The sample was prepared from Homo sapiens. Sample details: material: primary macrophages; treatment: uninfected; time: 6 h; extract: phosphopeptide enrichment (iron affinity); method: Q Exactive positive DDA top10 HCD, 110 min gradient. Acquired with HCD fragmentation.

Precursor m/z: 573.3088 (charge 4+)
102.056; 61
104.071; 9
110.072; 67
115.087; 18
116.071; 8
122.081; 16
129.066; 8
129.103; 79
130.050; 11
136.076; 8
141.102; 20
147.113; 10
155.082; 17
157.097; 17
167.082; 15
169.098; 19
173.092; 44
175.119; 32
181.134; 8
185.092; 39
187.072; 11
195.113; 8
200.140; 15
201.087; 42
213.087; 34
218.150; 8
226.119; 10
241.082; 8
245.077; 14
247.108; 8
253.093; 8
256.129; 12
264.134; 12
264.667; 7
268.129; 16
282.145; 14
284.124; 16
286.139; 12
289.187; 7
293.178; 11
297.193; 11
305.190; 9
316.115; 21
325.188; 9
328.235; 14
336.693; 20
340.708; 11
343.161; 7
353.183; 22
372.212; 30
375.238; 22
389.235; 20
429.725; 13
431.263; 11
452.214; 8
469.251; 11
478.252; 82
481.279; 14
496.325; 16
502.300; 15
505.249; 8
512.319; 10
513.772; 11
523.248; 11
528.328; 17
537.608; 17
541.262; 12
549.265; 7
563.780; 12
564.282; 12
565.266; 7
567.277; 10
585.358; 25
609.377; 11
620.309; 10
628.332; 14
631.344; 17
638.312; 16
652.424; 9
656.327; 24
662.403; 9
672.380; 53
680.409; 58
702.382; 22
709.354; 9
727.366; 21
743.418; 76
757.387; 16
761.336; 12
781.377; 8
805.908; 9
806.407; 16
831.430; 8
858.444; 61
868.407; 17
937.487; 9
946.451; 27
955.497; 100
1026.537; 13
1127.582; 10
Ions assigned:
- y(1) +R, 175.119
- y(4) +PQK, 528.328
- y(4)^2, 264.667
- y(5)^2 +G, 293.178
- y(6) +S, 672.380
- y(6)^2, 336.693
- y(7) +A, 743.418
- y(7)^2, 372.212
- y(8) +D, 858.444
- y(8)^2, 429.725
- y(9) +P, 955.497
- y(9)^2, 478.252
- y(10) +A, 1026.537
- y(10)^2, 513.772
- y(11) +T, 1127.582
- y(15)^2, 757.387
- y(16)^2 +P, 805.908
- y(16)^3, 537.608
- b(2) +KA, 200.140
- b(3) +K, 328.235
- b(5) +PS, 512.319
- b(6) +P, 609.377
- b(6)^2, 305.190
- b(7) +A, 680.409
- b(7)^2, 340.708
- b(8)^2 +P, 389.235
- b(10)^2 +PS, 481.279
- y(9)-H2O, 937.487
- y(9)-H2O^2, 469.251
- b(7)-H2O, 662.403
- internal-PA-CO, 141.102
- internal-GP, 155.082
- internal-PS-CO, 157.097
- internal-PS-H2O, 167.082
- internal-PA, 169.098
- internal-TA, 173.092
- internal-PS, 185.092
- internal-DA, 187.072
- internal-PP, 195.113
- internal-PD, 213.087
- internal-PQ, 226.119
- internal-SPA, 256.129
- internal-PSP-H2O, 264.134
- internal-PST-H2O, 268.129
- internal-PSP, 282.145
- internal-APD, 284.124
- internal-PST, 286.139
- internal-AKP, 297.193
- internal-PSPA, 353.183
- y(16)^2 13C, 806.407
Sequence: KAKPSPAPPSTTTAPDASGPQKR [99%]
Theoretical neutral mass: 2289.2077 Da
Source protein: Peroxisomal biogenesis factor 19 (PEX19, P40855)
Protein positions: 31-53
Organism: Homo sapiens
Neutral mass: 2289.206 Da